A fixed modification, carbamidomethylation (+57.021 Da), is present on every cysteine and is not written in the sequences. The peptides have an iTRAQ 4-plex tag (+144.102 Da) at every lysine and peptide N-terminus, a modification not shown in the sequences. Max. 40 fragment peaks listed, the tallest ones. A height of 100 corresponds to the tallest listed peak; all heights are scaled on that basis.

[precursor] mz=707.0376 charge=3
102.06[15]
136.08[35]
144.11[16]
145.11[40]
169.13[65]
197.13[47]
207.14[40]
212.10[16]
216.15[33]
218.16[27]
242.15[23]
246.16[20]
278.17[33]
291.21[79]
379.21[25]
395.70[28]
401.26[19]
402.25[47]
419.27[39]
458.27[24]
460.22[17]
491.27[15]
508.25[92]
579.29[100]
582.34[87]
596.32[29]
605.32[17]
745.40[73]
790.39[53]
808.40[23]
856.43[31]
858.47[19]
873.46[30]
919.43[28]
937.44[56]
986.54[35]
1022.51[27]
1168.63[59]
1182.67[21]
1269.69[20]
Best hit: AYEAQTEPVLQYYQK (very high, 99%)
PTMs: only the fixed ones; Calculated monoisotopic mass: 2118.0877 Da; Precursor error: +1.5 ppm; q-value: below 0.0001; Protein match: GTP:AMP phosphotransferase AK3, mitochondrial (Ak3, Q9WTP7); Location: 175-189
Annotated peaks: 291.21 (y1) | 419.27 (y2) | 582.34 (y3) | 745.40 (y4) | 873.46 (y5) | 986.54 (y6) | 1182.67 (y8) | 216.15 (b1) | 379.21 (b2) | 508.25 (b3) | 579.29 (b4) | 808.40 (b6) | 937.44 (b7) | 401.26 (y2-H2O) | 402.25 (y2-NH3) | 856.43 (y5-NH3) | 790.39 (b6-H2O) | 919.43 (b7-H2O) | 169.13 (internal-PV-CO) | 197.13 (internal-PV) | 242.15 (internal-LQ) | 102.06 (Imm-E) | 136.08 (Imm-Y) | 145.11 (cleaved tag)

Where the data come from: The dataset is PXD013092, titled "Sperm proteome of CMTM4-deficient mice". In terms of species, the sample is from Mus musculus. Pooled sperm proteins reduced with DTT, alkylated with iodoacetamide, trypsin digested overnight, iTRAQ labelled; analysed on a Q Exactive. Sample conditions: material: sperm; itraq mix: Cmtm4 knockout and wild type. Proteolysis was carried out with trypsin. Data acquired on Q Exactive.